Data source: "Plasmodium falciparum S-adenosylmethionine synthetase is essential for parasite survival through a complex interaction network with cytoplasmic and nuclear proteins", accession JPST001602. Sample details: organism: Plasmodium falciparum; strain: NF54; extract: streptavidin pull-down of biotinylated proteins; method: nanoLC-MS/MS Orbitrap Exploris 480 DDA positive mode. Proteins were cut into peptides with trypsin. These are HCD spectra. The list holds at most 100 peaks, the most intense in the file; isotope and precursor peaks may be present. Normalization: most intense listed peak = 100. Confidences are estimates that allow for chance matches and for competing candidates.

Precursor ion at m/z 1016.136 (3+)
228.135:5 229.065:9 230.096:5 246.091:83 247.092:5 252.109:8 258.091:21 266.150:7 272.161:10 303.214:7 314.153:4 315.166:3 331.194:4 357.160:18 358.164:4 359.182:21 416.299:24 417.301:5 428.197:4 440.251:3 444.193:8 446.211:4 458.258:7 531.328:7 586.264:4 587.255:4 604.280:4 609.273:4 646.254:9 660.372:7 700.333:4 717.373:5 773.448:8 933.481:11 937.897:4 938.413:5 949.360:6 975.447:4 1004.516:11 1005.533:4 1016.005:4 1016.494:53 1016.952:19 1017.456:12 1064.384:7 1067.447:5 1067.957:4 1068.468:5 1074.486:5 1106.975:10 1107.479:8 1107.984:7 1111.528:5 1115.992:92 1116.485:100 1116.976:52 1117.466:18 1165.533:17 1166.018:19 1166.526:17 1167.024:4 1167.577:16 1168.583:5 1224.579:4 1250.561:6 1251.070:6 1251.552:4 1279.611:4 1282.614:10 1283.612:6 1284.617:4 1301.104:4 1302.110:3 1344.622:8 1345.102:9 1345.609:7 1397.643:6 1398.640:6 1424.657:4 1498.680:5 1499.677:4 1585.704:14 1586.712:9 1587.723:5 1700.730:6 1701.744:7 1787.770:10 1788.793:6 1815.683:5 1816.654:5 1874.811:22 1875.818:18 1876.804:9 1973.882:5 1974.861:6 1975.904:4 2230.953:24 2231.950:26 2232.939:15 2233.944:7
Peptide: MNISTGIVPC(cam)VSSDSTDDYAC(cam)LEDIRK - 0.99
Monoisotopic mass: 3045.3729 Da; Residues whose order the peaks leave open: M1-N2, R26-K27
Ions assigned:
303.214	y_2
416.299	y_3
531.328	y_4
660.372	y_5
773.448	y_6
933.481	y_7
1004.516	y_8
1167.577	y_9
1282.614	y_10
1397.643	y_11
1498.680	y_12
1585.704	y_13
1700.730	y_14
1787.770	y_15
1874.811	y_16
937.897	y_16^2+
1973.882	y_17
1067.447	y_18^2+
2230.953	y_19
1115.992	y_19^2+
1165.533	y_20^2+
1250.561	y_22^2+
1301.104	y_23^2+
1344.622	y_24^2+
246.091	b_2
359.182	b_3
446.211	b_4
604.280	b_6
717.373	b_7
1106.975	y_19-H2O^2+
229.065	b_2-NH3
428.197	b_4-H2O
586.264	b_6-H2O
587.255	b_6-NH3
700.333	b_7-NH3
228.135	internal NI
230.096	internal PC(cam)-CO
258.091	internal PC(cam)
272.161	internal TGI
315.166	internal NIS
357.160	internal VPC(cam)
358.164	internal LED
444.193	internal PC(cam)VS
646.254	internal PC(cam)VSSD
247.092	b_2 isotope
417.301	y_3 isotope
1067.957	y_18^2+ isotope
1068.468	y_18^2+ 2nd isotope
1107.479	y_19-H2O^2+ isotope
1107.984	y_19-H2O^2+ 2nd isotope
1116.485	y_19^2+ isotope
1168.583	y_9 isotope
1251.070	y_22^2+ isotope
1283.612	y_10 isotope
1284.617	y_10 2nd isotope
1398.640	y_11 isotope
1499.677	y_12 isotope
1586.712	y_13 isotope
1587.723	y_13 2nd isotope
1701.744	y_14 isotope
1875.818	y_16 isotope
2231.950	y_19 isotope
2232.939	y_19 2nd isotope
2233.944	y_19 3rd isotope